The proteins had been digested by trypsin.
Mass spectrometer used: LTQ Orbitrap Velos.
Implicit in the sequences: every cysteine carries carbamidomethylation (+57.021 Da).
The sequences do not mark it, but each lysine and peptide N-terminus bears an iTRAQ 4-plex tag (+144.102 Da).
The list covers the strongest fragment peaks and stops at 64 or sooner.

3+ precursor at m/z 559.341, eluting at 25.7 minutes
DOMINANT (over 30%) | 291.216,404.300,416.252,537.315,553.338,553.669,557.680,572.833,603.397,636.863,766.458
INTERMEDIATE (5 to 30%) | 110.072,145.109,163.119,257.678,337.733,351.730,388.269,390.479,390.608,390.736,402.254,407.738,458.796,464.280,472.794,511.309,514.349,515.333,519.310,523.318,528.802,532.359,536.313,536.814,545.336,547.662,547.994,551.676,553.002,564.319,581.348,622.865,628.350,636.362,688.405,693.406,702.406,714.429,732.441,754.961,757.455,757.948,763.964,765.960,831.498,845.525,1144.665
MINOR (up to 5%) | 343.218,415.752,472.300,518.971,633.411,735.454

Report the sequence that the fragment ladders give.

With m/z 559.341 and charge 3+, the precursor has a neutral mass of 1675.001 Da.

The y ladder begins at 19.018 (water plus a proton) and is read from the C-terminus:
y1 291.216: +272.198 = K(+144.10)
y2 404.300: +113.084 = L/I
y3 532.359: +128.059 = Q
y4 603.397: +71.038 = A
y5 732.441: +129.044 = E
y6 845.525: +113.084 = L/I
MH+ exceeds the last y ion by 830.48, corresponding to a gap, left open

b ladder from the N-terminus, baseline proton = 1.007:
b ion 831.498: +830.491 = a gap, left open
b ion 1144.665: +313.167 = a gap, left open
The whole peptide (MH+ - H2O) lies 513.33 above the last b ion, matching a gap, left open

The steps fix [830.491]LEAQLK, where a mass stands for residues that they leave open. L is written for L/I.

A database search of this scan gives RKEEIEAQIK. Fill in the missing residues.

830.491 Da is (+144.10)-RK(+144.10)EE, whose residues add up to 830.485.
Total: 1674.999 Da calculated, 1675.001 Da from the precursor.

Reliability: high, 99%
Interpreted peaks: 291.216: y1 | 404.300: y2 | 532.359: y3 | 603.397: y4 | 732.441: y5 | 845.525: y6 | 688.405: y9++ | 351.730: b3++ | 831.498: b4 | 416.252: b4++ | 472.794: b5++ | 537.315: b6++ | 1144.665: b7 | 572.833: b7++ | 636.863: b8++ | 693.406: b9++ | 514.349: y3-H2O | 515.333: y3-NH3 | 714.429: y5-H2O | 343.218: b3-NH3++ | 407.738: b4-NH3++ | 464.280: b5-NH3++ | 528.802: b6-NH3++ | 564.319: b7-NH3++ | 628.350: b8-NH3++ | 553.338: precursor-H2O+++ | 553.669: precursor-NH3+++ | 145.109: intact tag